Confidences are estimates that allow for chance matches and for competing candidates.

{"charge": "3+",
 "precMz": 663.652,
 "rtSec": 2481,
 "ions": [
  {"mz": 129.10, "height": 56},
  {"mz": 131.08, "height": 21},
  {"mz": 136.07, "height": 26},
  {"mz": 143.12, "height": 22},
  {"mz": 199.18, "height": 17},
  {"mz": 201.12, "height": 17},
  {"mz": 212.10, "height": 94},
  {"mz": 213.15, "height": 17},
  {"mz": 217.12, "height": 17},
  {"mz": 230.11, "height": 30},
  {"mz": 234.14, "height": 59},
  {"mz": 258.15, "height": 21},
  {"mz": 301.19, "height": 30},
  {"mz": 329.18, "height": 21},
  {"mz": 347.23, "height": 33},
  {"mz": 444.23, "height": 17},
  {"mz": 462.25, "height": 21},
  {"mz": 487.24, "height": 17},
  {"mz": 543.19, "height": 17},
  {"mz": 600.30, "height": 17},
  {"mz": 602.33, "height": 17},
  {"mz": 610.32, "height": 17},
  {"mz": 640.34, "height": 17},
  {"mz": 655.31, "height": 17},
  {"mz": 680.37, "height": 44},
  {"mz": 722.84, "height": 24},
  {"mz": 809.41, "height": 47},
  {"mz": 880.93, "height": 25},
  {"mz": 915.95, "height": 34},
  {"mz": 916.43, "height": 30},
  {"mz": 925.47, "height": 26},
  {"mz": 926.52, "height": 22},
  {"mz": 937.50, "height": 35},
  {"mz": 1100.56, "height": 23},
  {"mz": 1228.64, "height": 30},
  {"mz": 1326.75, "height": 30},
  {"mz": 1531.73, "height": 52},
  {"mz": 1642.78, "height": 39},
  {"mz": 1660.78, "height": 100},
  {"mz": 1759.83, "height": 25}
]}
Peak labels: 129.10 -> y1-H2O; 201.12 -> int. IS; 212.10 -> b3-H2O; 217.12 -> y2-NH3; 230.11 -> b3; 234.14 -> y2; 258.15 -> int. KE; 301.19 -> a4; 329.18 -> b4; 347.23 -> y3; 462.25 -> y4; 680.37 -> y6; 722.84 -> y13++; 809.41 -> y7; 915.95 -> y17++; 937.50 -> y8; 1100.56 -> y9; 1228.64 -> y11; 1531.73 -> y14; 1642.78 -> y15-H2O; 1660.78 -> y15; 1759.83 -> y16
Assignment: ASAVESSEGAYKEAFDISK, 99%
Modifications: none
Elemental formula: C86H133N21O33
Explained intensity: 70%
Measured neutral mass: 1987.934 Da
Order taken from the database: A1-S2, S7-E8, G9-A10, A14-F15, S18-K19

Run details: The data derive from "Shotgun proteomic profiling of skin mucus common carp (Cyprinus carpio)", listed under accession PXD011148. Organism(s): Cyprinus carpio. Sample conditions: material: skin mucus; treatment: Ichthyophthirius multifiliis exposure by cohabitation; time: 1 day post-exposure; group: exposed 1 day. The proteins were cleaved with trypsin. Mass spectrometer used: TripleTOF 5600.